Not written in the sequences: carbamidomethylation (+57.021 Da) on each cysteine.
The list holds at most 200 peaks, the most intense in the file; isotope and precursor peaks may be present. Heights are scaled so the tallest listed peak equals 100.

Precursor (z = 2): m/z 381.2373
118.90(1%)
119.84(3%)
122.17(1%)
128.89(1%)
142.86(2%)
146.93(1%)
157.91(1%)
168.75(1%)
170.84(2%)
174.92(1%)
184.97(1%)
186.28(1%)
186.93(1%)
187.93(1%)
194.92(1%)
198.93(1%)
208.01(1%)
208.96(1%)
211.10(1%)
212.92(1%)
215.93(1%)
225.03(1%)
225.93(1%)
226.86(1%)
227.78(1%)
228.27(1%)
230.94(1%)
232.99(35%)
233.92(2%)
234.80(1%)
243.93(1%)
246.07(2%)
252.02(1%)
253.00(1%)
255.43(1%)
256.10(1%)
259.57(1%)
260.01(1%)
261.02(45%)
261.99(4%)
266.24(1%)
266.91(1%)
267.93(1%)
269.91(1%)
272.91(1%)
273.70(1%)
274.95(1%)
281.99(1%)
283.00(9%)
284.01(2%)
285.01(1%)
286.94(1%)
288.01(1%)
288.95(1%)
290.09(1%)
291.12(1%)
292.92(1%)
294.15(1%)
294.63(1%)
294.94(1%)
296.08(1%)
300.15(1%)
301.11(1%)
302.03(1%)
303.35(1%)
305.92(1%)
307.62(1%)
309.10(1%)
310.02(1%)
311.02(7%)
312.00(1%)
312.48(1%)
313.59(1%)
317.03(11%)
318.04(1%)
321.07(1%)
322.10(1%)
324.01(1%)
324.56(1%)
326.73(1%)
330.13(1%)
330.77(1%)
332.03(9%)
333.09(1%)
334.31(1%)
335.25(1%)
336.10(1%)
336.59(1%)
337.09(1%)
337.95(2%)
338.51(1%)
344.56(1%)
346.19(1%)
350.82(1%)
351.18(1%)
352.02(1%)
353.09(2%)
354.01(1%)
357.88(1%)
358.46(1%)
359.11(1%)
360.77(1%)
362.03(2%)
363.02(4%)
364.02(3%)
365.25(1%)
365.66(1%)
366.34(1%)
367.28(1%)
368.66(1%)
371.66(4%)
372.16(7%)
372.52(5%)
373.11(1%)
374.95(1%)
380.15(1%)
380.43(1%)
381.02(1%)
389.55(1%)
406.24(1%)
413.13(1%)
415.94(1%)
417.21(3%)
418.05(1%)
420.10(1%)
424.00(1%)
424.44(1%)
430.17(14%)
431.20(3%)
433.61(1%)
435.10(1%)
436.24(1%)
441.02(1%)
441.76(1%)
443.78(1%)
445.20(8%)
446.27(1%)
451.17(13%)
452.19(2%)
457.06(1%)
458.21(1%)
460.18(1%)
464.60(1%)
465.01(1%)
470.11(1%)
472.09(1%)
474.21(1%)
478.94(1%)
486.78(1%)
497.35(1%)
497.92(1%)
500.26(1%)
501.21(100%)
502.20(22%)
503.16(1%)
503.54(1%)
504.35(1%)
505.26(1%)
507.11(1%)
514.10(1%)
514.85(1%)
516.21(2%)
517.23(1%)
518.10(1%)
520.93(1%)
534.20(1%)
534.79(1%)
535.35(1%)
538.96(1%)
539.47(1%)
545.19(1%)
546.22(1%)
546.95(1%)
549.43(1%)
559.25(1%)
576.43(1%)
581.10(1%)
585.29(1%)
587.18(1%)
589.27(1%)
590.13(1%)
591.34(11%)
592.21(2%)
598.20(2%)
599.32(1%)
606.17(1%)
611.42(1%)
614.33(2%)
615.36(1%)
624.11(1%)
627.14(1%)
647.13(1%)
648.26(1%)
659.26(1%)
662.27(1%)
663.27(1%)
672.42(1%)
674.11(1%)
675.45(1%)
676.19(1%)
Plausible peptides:
#1 FLALAAR 0.95
PTMs: none
Molecular formula: C36H60N10O8
Precursor error: +0.6 ppm
Intensity explained: 60%
Cleavages seen: 4 of 6
Measured neutral mass: 760.460 Da
Order not shown by the fragments: A5-R7
Peak annotations: 232.99 a2 | 261.02 b2 | 317.03 y3 | 332.03 b3 | 372.16 prec-H2O++ | 417.21 a4 | 430.17 y4 | 431.20 y4 M+1 | 445.20 b4 | 446.27 b4 M+1 | 501.21 y5 | 502.20 y5 M+1 | 614.33 y6

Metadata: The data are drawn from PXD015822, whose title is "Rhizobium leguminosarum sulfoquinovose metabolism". Sample: Rhizobium cf. leguminosarum. Sample conditions: material: whole cell lysate; treatment: sulfoquinovose. Cleavage enzyme: trypsin. How were the spectra acquired? On LTQ Orbitrap Elite, using CID. The fragment scans are low resolution (about ±0.5 m/z).